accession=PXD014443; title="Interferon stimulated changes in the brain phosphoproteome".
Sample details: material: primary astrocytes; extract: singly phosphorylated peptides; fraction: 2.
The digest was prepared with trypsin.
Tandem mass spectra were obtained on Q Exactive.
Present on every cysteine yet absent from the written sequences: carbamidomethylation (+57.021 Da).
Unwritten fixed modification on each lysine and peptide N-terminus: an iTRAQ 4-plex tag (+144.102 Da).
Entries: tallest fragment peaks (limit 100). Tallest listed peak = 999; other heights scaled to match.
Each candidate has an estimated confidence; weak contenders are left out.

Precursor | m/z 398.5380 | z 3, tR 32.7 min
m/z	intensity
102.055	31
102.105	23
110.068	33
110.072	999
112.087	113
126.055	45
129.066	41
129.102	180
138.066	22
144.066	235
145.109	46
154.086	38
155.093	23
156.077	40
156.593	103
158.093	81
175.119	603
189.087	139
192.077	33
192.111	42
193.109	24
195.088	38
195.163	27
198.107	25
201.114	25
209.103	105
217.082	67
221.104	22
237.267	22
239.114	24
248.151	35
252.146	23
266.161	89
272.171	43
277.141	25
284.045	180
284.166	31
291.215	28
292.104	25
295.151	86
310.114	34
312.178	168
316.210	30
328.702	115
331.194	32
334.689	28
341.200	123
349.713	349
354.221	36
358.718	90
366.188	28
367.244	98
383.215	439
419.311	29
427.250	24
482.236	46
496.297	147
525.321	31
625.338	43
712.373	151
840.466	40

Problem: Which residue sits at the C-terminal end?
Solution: R (arginine).

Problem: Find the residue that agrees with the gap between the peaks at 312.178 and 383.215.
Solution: Observed 71.037, residue mass 71.037, matched to alanine (A).

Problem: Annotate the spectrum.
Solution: 110.07 imm. H, 112.09 imm. R-NH3, 145.11 intact tag, 156.59 y2++, 158.09 y1-NH3, 175.12 y1, 192.11 y3++, 209.10 internal-AH, 295.15 y2-NH3, 312.18 y2, 366.19 y3-NH3, 383.22 y3, 496.30 y4

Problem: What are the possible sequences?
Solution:
1. T[+79.9663]CIVIAHR [probable, 95%]

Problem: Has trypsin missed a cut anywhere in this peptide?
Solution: No, none.

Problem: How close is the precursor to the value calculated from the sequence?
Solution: Against the calculated m/z of 398.5376, the error is +1.0 ppm.

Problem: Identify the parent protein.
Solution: Phosphatidylcholine translocator ABCB4 (Abcb4, P21440), residues 1222 to 1229; it is shared, with other genes numbering 3.

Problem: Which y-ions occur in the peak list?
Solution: y1, y2, y3 and y4.